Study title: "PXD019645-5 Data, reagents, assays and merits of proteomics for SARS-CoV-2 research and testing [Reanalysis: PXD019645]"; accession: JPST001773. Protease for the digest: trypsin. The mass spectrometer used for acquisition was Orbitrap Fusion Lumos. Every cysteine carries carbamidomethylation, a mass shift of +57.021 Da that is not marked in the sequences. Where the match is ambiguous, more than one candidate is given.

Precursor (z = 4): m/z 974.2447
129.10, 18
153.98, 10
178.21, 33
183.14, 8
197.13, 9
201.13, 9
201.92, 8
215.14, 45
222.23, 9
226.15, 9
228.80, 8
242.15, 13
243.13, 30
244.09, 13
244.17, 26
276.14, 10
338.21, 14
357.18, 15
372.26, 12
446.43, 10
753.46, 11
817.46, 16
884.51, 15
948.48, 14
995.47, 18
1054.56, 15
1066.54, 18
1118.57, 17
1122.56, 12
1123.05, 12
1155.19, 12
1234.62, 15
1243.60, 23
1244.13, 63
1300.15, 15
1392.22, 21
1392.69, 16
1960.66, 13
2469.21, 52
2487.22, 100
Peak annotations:
129.10: y1-H2O
215.14: a2
226.15: y2-H2O
243.13: b2
244.17: y2
338.21: b3-H2O
357.18: int. IQD
372.26: y3
753.46: y7-CH4SO
817.46: y7
948.48: y8
1234.62: b23-H2O²⁺
1243.60: b23²⁺
1300.15: b24²⁺
1392.69: b12
2469.21: b23-NH3
Peptide call: EIIQDVTLHDLDVANARPQGGQDILSM(ox)MGQLM(ox)KPK (tentative, 50%); EIIQDVTLHDLDVANARPQGGQDILSMM(ox)GQLM(ox)KPK (speculative, 10%)
Measured neutral mass: 3892.950 Da